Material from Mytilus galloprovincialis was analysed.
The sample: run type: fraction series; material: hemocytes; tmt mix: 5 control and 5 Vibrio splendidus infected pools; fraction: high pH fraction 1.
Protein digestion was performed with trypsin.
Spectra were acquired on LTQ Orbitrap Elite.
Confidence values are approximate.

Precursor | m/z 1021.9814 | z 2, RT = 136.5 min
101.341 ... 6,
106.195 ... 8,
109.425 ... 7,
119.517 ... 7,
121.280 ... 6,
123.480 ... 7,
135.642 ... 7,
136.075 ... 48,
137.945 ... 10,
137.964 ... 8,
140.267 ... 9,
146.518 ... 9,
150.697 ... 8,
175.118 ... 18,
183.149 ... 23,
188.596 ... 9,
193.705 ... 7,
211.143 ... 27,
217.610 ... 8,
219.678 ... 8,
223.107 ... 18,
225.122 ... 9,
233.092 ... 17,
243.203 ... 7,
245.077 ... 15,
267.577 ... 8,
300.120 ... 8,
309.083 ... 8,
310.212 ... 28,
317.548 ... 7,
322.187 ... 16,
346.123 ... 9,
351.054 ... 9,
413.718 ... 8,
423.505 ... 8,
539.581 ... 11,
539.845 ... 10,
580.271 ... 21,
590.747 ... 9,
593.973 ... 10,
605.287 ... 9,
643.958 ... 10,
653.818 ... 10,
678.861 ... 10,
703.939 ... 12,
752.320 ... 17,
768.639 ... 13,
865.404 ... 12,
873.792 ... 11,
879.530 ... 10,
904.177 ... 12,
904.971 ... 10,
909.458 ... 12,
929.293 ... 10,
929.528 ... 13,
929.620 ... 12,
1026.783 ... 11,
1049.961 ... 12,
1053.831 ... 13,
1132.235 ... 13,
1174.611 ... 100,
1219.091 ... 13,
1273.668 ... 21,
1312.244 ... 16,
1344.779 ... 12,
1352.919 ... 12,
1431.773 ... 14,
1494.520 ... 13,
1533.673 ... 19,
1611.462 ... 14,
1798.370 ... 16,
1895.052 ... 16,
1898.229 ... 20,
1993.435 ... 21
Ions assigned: 136.075 Y immonium, 175.118 y1, 223.107 a2, 233.092 b2-H2O, 310.212 internal VPI, 322.187 y2, 346.123 internal TED, 580.271 y4, 752.320 y6, 865.404 y7, 1174.611 y10, 1273.668 y11
Plausible peptides:
- YSSSTEDVPIVIGDEEFR, probability 90%
Elemental formula: C89H135N21O34
Calculated monoisotopic mass: 2041.9480 Da
Intensity explained: 32%
Backbone bonds with an ion: 7 of 17
From protein: Multifunctional fusion protein (MGAL_10B087432, A0A8B6HF71)
Precursor neutral mass: 2041.948 Da
Residues the ladder does not order: Y1-D7, P9-V11, G13-D14